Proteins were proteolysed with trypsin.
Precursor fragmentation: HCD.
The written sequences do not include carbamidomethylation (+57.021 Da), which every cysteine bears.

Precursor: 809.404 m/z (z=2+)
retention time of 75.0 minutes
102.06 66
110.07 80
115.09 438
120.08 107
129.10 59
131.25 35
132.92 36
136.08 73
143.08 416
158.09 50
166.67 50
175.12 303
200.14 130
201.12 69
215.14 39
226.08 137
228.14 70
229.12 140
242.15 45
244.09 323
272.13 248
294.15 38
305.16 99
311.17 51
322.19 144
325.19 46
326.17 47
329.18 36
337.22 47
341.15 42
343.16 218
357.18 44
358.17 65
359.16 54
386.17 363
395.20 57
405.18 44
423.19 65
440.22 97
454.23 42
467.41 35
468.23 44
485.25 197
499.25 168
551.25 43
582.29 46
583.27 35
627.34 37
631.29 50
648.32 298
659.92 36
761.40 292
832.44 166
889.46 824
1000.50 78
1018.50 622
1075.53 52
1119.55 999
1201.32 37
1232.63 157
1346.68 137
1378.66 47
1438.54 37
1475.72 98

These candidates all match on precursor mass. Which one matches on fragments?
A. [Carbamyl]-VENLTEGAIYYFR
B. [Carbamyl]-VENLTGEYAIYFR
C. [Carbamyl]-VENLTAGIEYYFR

Pick A, [Carbamyl]-VENLTEGAIYYFR.

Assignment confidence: 99%
Ions assigned: Imm-E = 102.06 | a1 = 115.09 | Imm-F = 120.08 | Imm-Y = 136.08 | b1 = 143.08 | y1-NH3 = 158.09 | y1 = 175.12 | int(NL-CO) = 200.14 | int(LT) = 215.14 | int(EN-H2O) = 226.08 | int(NL) = 228.14 | int(GAI) = 242.15 | int(EN) = 244.09 | b2 = 272.13 | y2-NH3 = 305.16 | int(NLT-H2O) = 311.17 | y2 = 322.19 | int(NLT) = 329.18 | int(ENL) = 357.18 | a3 = 358.17 | int(TEGA) = 359.16 | b3 = 386.17 | y3-NH3 = 468.23 | y3 = 485.25 | b4 = 499.25 | b5-H2O = 582.29 | b5-NH3 = 583.27 | y4-NH3 = 631.29 | y4 = 648.32 | y5 = 761.40 | y6 = 832.44 | y7 = 889.46 | y8-H2O = 1000.50 | y8 = 1018.50 | y9 = 1119.55 | y10 = 1232.63 | y11 = 1346.68 | y12 = 1475.72